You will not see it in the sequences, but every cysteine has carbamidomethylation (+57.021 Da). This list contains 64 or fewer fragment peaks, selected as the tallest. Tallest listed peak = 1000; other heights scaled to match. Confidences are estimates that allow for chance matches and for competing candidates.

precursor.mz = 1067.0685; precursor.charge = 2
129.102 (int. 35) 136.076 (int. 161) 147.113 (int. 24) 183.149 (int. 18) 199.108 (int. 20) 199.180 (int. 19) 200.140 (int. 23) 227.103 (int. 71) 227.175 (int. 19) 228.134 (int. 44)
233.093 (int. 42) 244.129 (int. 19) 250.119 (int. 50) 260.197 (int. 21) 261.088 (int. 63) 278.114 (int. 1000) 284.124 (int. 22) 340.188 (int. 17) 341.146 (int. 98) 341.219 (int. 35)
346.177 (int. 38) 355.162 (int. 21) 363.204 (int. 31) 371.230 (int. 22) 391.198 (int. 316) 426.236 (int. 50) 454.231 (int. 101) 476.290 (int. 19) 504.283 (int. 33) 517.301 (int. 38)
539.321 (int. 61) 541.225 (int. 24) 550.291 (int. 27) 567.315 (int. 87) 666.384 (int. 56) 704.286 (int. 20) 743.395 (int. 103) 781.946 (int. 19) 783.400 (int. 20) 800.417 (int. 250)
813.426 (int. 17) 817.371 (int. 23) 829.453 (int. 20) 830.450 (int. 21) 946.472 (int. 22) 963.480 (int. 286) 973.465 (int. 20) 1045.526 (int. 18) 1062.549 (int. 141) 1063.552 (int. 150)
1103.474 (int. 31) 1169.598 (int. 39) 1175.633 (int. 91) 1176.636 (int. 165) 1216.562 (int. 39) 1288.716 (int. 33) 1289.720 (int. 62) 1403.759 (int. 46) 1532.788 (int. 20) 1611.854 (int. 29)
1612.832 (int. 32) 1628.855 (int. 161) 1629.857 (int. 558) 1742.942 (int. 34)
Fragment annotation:
  147.113 y1 +K
  260.197 y2 +L
  517.301 y4 +QE
  743.395 y6 +PE
  800.417 y7 +G
  963.480 y8 +Y
  1062.549 y9 +V
  1175.633 y10 +L
  1288.716 y11 +L
  1532.788 y13 +EN[+0.9840]
  278.114 b2 +YN
  391.198 b3 +I
  504.283 b4 +L
  129.102 y1-H2O
  371.230 y3-H2O
  1045.526 y9-NH3
  261.088 b2-NH3
  250.119 a2
  363.204 a3
  476.290 a4
  199.108 internal-PE-CO
  199.180 internal-IL-CO
  200.140 internal-NI-CO
  227.103 internal-PE
  227.175 internal-IL
  228.134 internal-NI
  284.124 internal-GPE
  340.188 internal-LPE
  341.219 internal-NIL
  355.162 internal-PEQ
  136.076 immonium Y
  1063.552 y9 iso1
Matches: {"YNILPEN[+0.9840]LLVYGPEQELK": "probable, 90%"}
Mods: deamidation on N7
Formula: C99H153N21O31
Calculated monoisotopic mass: 2132.1041 Da
Mass error: +8.6 ppm
Explained intensity: 62%
Order taken from the database: Y1-N2, E6-N7, P13-E14, Q15-E16

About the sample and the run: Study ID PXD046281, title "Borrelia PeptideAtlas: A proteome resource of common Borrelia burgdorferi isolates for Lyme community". Source organism: Borreliella burgdorferi. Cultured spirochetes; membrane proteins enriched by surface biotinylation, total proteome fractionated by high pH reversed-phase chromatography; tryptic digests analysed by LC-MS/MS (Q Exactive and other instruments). Recorded for this sample: run type: fraction series; strain: B31-5A4; extract: total proteome, high pH reversed-phase fractionation; fraction: fraction 4.